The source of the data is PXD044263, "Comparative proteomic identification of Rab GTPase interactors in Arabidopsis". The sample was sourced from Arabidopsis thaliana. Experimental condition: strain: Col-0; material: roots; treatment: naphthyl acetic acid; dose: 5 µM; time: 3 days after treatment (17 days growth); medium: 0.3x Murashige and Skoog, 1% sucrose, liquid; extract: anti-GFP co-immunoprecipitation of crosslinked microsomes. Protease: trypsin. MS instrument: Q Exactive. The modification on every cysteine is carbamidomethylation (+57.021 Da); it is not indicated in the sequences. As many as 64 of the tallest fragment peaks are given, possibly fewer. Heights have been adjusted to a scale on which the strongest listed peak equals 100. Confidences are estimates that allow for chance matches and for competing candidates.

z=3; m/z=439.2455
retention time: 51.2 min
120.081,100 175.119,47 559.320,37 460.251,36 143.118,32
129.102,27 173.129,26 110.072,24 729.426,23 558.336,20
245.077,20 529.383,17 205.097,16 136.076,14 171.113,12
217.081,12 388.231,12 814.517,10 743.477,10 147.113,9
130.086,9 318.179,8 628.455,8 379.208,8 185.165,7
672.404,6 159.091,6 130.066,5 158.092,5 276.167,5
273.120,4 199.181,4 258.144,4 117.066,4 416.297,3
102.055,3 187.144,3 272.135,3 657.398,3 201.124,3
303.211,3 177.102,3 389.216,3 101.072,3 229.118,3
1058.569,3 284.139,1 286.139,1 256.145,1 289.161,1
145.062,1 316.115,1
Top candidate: SGIDEADVLIRK
Assignment confidence: 0.90
Calculated monoisotopic mass: 1314.7143 Da
Mass error: +0.3 ppm
Share of listed intensity explained: 18%
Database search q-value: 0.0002
Source protein: Vesicle transport v-SNARE 12 (VTI12, Q9SEL5)
Position in protein: 44-55
Species: Arabidopsis thaliana
Order taken from the database: S1-G2, D4-E5
Matched peaks: 102.055 Imm-E; 117.066 a2; 129.102 y1-H2O; 130.086 y1-NH3; 145.062 b2; 147.113 y1; 258.144 b3; 303.211 y2; 416.297 y3; 529.383 y4; 628.455 y5; 743.477 y6; 814.517 y7; 1058.569 y9